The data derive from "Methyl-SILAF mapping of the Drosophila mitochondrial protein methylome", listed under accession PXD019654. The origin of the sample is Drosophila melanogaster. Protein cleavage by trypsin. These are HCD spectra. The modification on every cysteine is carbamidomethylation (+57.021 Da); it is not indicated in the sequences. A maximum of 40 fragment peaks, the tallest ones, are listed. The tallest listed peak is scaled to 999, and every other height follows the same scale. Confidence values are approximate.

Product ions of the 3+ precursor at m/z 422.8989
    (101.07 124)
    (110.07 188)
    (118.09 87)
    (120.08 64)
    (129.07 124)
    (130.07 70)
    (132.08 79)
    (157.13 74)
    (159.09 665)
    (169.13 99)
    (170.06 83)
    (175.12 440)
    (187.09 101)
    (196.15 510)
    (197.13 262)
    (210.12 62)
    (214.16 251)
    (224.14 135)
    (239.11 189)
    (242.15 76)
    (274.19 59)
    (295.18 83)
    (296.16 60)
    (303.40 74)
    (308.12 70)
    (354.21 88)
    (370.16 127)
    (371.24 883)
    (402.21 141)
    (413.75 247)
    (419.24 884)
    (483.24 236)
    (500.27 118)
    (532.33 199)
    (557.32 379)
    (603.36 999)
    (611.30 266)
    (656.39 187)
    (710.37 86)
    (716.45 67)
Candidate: HTMLQVWPVR
Reliability: 0.99
Lower-ranked matches: none
Modified residues: none
Calculated mass: 1265.6703 Da
Intensity explained: 48%
Backbone bonds with an ion: 8 of 9
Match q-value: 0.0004
Stretches of unproven order: H1-T2
Peak assignments: 101.07 is immonium Q, 110.07 is immonium H, 159.09 is immonium W, 169.13 is internal-PV-CO, 175.12 is y(1), 197.13 is internal-PV, 239.11 is b(2), 274.19 is y(2), 354.21 is y(3)-NH3, 370.16 is b(3), 371.24 is y(3), 483.24 is b(4), 557.32 is y(4), 611.30 is b(5), 656.39 is y(5), 710.37 is b(6)
Further peaks fit a co-eluting peptide: QIALPFR/2 at m/z 422.76, with 242.15 is b(2), 419.24 is y(3), 532.33 is y(4), 603.36 is y(5), 716.45 is y(6)